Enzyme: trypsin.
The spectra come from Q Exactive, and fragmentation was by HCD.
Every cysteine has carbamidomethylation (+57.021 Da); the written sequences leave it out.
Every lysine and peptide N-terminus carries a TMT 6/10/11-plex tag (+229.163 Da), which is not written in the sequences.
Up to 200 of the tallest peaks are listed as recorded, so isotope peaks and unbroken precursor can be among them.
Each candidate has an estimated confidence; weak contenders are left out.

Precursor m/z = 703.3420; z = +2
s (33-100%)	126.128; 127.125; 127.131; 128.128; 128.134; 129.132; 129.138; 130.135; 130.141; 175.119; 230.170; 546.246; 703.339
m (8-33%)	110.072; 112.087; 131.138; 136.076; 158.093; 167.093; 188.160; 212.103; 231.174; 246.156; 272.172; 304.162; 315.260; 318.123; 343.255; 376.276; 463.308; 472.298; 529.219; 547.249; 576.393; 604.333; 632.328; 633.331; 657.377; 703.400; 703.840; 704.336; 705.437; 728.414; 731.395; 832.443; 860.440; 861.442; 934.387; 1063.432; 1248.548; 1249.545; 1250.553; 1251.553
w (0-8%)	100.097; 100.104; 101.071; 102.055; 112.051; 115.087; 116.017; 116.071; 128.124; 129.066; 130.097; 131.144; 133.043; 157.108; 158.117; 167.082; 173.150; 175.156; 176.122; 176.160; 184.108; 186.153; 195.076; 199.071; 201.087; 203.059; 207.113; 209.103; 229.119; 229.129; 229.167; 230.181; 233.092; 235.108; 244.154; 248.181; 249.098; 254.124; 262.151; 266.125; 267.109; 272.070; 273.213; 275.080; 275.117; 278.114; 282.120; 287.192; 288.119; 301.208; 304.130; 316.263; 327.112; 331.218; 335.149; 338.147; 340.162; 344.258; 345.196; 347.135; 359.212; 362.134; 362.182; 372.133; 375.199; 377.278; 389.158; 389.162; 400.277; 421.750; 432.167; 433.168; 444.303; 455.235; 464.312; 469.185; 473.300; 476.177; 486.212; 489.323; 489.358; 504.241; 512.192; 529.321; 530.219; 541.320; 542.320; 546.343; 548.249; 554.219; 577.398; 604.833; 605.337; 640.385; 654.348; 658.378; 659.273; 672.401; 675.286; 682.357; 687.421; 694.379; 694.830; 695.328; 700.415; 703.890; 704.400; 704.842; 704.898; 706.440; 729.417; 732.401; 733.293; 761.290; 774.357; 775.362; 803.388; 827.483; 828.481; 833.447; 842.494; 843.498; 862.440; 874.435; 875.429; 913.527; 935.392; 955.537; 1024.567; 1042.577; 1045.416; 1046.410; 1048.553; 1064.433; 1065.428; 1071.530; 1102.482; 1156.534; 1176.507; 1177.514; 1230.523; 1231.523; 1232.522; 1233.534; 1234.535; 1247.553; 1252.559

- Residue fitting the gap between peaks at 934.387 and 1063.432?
  Subtraction gives 129.045, which matches the residue mass of glutamate (E) (129.043).

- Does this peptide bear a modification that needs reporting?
  No reportable modification.

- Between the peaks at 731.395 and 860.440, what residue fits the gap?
  The residue matching the gap of 129.045 is glutamate (E), residue mass 129.043.

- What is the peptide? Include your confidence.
  LECVEPNCR (0.99)

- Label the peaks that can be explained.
  230.170  whole tag
129.132  reporter
129.138  reporter
546.246  y(4)
128.134  reporter
128.128  reporter
130.135  reporter
130.141  reporter
175.119  y(1)
127.131  reporter
126.128  reporter
703.339  p++
127.125  reporter
632.328  b(3)
860.440  b(5)
703.840  p++ isotope
131.138  reporter
472.298  b(2)
343.255  b(1)
529.219  y(4)-NH3
158.093  y(1)-NH3
315.260  a(1)
731.395  b(4)
547.249  y(4) isotope
704.336  p++ 2nd isotope
861.442  b(5) isotope
703.400  a(4)
934.387  y(7)
1063.432  y(8)
832.443  a(5)
318.123  y(2)-NH3
633.331  b(3) isotope
231.174  whole tag isotope
112.087  imm R-NH3
604.333  a(3)
372.133  internal-PNC
444.303  a(2)
335.149  y(2)
432.167  y(3)-NH3
732.401  b(4) isotope
133.043  imm C(cam)
862.440  b(5) 2nd isotope
605.337  a(3) isotope
102.055  imm E
473.300  b(2) isotope
833.447  a(5) isotope
935.392  y(7) isotope
548.249  y(4) 2nd isotope
344.258  b(1) isotope
176.122  y(1) isotope
338.147  y(5)++
1064.433  y(8) isotope
704.842  p++ 3rd isotope
530.219  y(4)-NH3 isotope
157.108  y(1)-H2O
774.357  y(6)
131.144  reporter
1071.530  b(7)
433.168  y(3)-NH3 isotope
675.286  y(5)
1065.428  y(8) 2nd isotope
694.830  p-NH3++
775.362  y(6) isotope
1046.410  y(8)-NH3
316.263  a(1) isotope
695.328  p-NH3++ isotope
1045.416  y(8)-H2O
128.124  reporter

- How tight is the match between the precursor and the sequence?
  From the calculated m/z, 703.3419, an error of +0.1 ppm follows.

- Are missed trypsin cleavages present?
  No missed cleavages.